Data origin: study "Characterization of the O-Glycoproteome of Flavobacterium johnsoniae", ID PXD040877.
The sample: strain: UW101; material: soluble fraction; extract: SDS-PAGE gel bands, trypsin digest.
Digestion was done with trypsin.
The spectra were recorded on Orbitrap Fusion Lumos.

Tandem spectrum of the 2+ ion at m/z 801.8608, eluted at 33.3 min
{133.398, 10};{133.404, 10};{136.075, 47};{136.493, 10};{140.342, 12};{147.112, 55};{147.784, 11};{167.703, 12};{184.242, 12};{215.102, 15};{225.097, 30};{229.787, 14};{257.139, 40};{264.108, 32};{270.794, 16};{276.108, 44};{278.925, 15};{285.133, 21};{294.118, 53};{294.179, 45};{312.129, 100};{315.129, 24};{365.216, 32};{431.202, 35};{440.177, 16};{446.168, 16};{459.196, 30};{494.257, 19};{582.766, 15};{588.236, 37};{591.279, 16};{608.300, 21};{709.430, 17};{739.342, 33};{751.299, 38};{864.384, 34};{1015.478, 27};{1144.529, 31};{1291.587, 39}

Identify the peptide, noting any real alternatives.
SSHFEYIMNEAFK 0.99

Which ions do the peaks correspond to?
Y immonium (136.075) | y1 (147.112) | int(SH) (225.097) | int(HF-CO) (257.139) | int(HF) (285.133) | b3-H2O (294.118) | y2 (294.179) | b3 (312.129) | int(NEA) (315.129) | y3 (365.216) | a4 (431.202) | int(FEY) (440.177) | int(MNEA) (446.168) | b4 (459.196) | y4 (494.257) | b5 (588.236) | y5-NH3 (591.279) | y5 (608.300) | y6 (739.342) | b6 (751.299) | b7 (864.384) | y8 (1015.478) | y9 (1144.529) | y10 (1291.587)

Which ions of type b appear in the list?
b3, b4, b5, b6 and b7.

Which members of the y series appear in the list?
y1, y2, y3, y4, y5, y6, y8, y9 and y10.